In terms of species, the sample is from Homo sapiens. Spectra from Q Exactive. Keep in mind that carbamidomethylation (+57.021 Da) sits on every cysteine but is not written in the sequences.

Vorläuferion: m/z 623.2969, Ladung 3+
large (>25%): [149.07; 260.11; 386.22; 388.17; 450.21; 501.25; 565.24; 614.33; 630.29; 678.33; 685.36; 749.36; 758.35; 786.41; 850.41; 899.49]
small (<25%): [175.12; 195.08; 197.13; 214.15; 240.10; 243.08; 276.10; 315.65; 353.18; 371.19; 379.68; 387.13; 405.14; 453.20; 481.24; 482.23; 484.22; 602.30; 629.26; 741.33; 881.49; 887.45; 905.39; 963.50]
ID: MQQLEQM[+15.9949]LTALDQM[+15.9949]R [confident, 99%]
Modifications: oxidation on M7 and oxidation on M14 | Formula: C75H130N22O27S3 | Theoretical neutral mass: 1866.8638 Da | Mass error: +2.7 ppm | Bond coverage: 12 of 14 | Precursor neutral mass: 1866.869 Da
Fragment ions:
175.12,y1+
243.08,b2-NH3+
260.11,b2+
276.10,int QM[+15.9949]
353.18,int QLE-H2O
371.19,int QLE
386.22,y3-CH4SO+
387.13,int EQM[+15.9949]-H2O
388.17,b3+
405.14,int EQM[+15.9949]
450.21,y3+
484.22,b4-NH3+
501.25,b4+
565.24,y4+
602.30,a5+
614.33,y5-CH4SO+
630.29,b5+
678.33,y5+
685.36,y6-CH4SO+
741.33,b6-NH3+
749.36,y6+
758.35,b6+
786.41,y7-CH4SO+
850.41,y7+
899.49,y8-CH4SO+
905.39,b7+
963.50,y8+